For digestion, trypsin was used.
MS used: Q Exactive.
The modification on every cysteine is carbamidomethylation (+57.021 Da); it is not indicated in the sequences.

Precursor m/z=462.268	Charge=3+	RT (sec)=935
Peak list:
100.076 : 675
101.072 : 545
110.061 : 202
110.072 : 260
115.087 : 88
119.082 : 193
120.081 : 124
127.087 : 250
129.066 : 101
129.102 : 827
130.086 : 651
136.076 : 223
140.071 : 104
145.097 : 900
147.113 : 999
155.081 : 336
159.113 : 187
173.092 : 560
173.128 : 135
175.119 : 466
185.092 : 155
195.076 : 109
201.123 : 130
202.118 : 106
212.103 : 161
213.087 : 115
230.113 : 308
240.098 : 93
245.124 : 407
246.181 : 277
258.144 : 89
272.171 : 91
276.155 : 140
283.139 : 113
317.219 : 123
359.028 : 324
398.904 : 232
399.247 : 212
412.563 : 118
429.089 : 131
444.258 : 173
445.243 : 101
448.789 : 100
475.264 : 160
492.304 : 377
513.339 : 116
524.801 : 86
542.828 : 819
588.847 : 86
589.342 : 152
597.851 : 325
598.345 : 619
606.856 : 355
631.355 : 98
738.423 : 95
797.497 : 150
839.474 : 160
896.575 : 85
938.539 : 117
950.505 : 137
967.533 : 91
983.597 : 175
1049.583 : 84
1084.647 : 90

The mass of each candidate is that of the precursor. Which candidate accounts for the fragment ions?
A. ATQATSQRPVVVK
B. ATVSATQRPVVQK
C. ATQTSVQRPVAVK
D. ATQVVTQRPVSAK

ATQTSVQRPVAVK, labeled C.

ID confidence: 99%
Peak labels:
ion	m/z
immonium Q	101.07
y1-H2O	129.10
y1-NH3	130.09
a2	145.10
y1	147.11
b2-H2O	155.08
y3 2+	159.11
b2	173.09
internal TQ-CO	202.12
internal TQ-H2O	212.10
internal TQ	230.11
y2	246.18
b3-H2O	283.14
y3	317.22
y8 2+	448.79
y9 2+	492.30
y5	513.34
y10 2+	542.83
y11-H2O 2+	597.85
y11-NH3 2+	598.35
y11 2+	606.86
y7	797.50
y8	896.58
y9	983.60
y10	1084.65